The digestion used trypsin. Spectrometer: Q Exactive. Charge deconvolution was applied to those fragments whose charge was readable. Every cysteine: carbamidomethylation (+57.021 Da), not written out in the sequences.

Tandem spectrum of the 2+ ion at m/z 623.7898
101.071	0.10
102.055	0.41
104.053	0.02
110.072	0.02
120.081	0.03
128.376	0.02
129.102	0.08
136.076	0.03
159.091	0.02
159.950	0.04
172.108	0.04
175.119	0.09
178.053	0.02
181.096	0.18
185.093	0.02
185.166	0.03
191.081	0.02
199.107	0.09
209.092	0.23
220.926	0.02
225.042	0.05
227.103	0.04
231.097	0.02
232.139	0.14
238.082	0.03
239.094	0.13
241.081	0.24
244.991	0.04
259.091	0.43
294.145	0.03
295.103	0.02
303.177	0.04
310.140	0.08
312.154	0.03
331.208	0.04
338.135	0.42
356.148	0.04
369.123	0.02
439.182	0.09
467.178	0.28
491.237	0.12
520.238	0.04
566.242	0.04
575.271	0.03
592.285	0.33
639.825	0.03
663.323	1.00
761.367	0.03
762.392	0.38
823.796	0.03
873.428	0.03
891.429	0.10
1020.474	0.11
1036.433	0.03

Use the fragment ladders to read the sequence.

Precursor m/z 623.7898, charge 2+, neutral mass 1245.565 Da.

y series, read from the C-terminus, starting from water plus a proton (19.018):
y1 175.119: +156.101 = R
y2 232.139: +57.020 = G
y3 331.208: +99.069 = V
y4 491.237: +160.029 = C(+57.02)
y5 592.285: +101.048 = T
y6 663.323: +71.038 = A
y7 762.392: +99.069 = V
y8 891.429: +129.037 = E
y9 1020.474: +129.045 = E
Subtract the last y ion from the whole peptide (MH+): 226.10 = tentatively E + P, order unknown

b series, N-terminal end first, starting from the mass of a proton (1.007):
b2 227.103: +226.096 = tentatively E + P, order unknown
b3 356.148: +129.045 = E

What the steps support is {226.096}EEVATCVGR; they leave the rest open.

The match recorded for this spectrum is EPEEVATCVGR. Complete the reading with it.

EP weighs 226.095, for the gap of 226.096.
Calculated mass 1245.566 Da; observed 1245.565 Da.

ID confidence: 0.99
Peak annotations: 102.055: a1 | 175.119: y1 | 199.107: a2 | 209.092: b2-18 | 227.103: b2 | 231.097: int(EE-28) | 232.139: y2 | 241.081: int(EE-18) | 259.091: int(EE) | 331.208: y3 | 338.135: b3-18 | 356.148: b3 | 467.178: b4-18 | 491.237: y4 | 566.242: b5-18 | 592.285: y5 | 663.323: y6 | 762.392: y7 | 873.428: y8-18 | 891.429: y8 | 1020.474: y9